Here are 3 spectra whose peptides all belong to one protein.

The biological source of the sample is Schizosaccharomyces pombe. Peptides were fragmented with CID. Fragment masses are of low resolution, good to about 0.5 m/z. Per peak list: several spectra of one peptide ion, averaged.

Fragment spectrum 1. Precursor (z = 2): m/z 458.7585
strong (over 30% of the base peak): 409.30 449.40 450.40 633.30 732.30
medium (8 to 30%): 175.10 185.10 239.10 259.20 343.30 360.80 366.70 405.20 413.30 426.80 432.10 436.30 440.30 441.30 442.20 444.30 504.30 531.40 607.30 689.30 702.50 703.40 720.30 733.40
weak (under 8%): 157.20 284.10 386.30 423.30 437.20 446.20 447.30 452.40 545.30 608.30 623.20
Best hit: LAVEVNSGK, probability 0.98
Labelled peaks: {"405.20": "y4", "504.30": "y5", "633.30": "y6", "732.30": "y7", "366.70": "y7 2+", "185.10": "b2", "284.10": "b3", "413.30": "b4", "157.20": "a2", "449.40": "prec-H2O 2+", "733.40": "y7 isotope"}

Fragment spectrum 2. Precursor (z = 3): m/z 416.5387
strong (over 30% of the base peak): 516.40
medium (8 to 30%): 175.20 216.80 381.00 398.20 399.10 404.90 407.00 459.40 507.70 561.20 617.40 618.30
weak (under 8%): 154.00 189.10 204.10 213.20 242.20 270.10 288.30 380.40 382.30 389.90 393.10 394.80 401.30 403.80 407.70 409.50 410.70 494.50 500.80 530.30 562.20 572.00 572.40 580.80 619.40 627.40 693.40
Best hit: SENSHYEIIR, probability 0.99
Labelled peaks: {"175.20": "y1", "288.30": "y2", "401.30": "y3", "530.30": "y4", "693.40": "y5", "459.40": "y7 2+", "516.40": "y8 2+", "580.80": "y9 2+", "407.00": "y6-H2O 2+", "189.10": "a2"}

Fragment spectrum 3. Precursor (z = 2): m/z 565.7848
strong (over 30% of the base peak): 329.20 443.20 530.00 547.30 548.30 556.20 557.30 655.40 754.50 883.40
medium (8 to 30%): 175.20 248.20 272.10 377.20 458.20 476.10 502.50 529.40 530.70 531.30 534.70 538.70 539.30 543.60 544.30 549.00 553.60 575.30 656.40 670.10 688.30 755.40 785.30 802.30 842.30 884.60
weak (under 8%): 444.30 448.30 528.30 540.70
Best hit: SC[Carbamidomethyl]EVVLNGPR, probability 0.99
Labelled peaks: {"175.20": "y1", "272.10": "y2", "329.20": "y3", "443.20": "y4", "556.20": "y5", "655.40": "y6", "754.50": "y7", "883.40": "y8", "248.20": "b2", "377.20": "b3", "476.10": "b4", "575.30": "b5", "688.30": "b6", "802.30": "b7", "539.30": "y5-NH3", "458.20": "b4-H2O", "785.30": "b7-NH3", "842.30": "b8-NH3", "448.30": "a4", "444.30": "y4 isotope", "656.40": "y6 isotope", "755.40": "y7 isotope", "884.60": "y8 isotope"}

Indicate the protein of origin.
Serine/threonine-protein kinase cds1 (cds1, Q09170).

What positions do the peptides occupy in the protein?
SCEVVLNGPR (67-76), SENSHYEIIR (162-171), LAVEVNSGK (183-191).

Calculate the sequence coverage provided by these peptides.
A total of 29 of 460 residues (6%).